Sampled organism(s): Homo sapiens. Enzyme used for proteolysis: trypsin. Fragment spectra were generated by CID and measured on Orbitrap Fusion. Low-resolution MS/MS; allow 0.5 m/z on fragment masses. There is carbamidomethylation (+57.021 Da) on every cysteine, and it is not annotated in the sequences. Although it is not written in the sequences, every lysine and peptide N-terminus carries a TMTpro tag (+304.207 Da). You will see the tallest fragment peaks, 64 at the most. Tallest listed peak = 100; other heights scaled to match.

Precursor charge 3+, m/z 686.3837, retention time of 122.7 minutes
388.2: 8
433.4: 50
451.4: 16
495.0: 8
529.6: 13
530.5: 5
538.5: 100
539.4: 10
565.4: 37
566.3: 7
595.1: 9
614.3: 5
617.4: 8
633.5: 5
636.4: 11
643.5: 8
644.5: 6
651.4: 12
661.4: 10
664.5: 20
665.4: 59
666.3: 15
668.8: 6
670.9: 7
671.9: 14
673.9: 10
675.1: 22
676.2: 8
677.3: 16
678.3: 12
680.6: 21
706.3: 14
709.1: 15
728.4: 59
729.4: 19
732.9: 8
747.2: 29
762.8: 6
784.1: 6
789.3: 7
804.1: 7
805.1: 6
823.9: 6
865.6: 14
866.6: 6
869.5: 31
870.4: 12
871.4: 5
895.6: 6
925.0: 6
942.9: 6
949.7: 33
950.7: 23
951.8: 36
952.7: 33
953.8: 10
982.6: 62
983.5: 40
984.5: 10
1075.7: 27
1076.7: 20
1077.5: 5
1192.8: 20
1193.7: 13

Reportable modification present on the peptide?
Negative.

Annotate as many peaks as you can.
[(538.5, "y(6)²⁺"), (982.6, "b(5)"), (665.4, "b(8)²⁺"), (728.4, "y(3)"), (433.4, "y(1)-H2O or y(4)²⁺"), (983.5, "b(5) iso1"), (565.4, "y(2)"), (869.5, "b(4)"), (747.2, "b(9)²⁺"), (1075.7, "y(6)"), (680.6, "precursor-H2O³⁺"), (1192.8, "b(7)"), (1076.7, "y(6) iso1"), (729.4, "y(3) iso1"), (451.4, "y(1)"), (706.3, "b(3)"), (865.6, "y(4)"), (1193.7, "b(7) iso1"), (870.4, "b(4) iso1"), (595.1, "y(7)²⁺"), (566.3, "y(2) iso1"), (804.1, "b(10)²⁺"), (866.6, "y(4) iso1"), (784.1, "y(10)²⁺")]

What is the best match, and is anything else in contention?
WNTYIPLHYNK - secure

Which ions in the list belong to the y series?
y1, y2, y3, y4, y6, y7 and y10.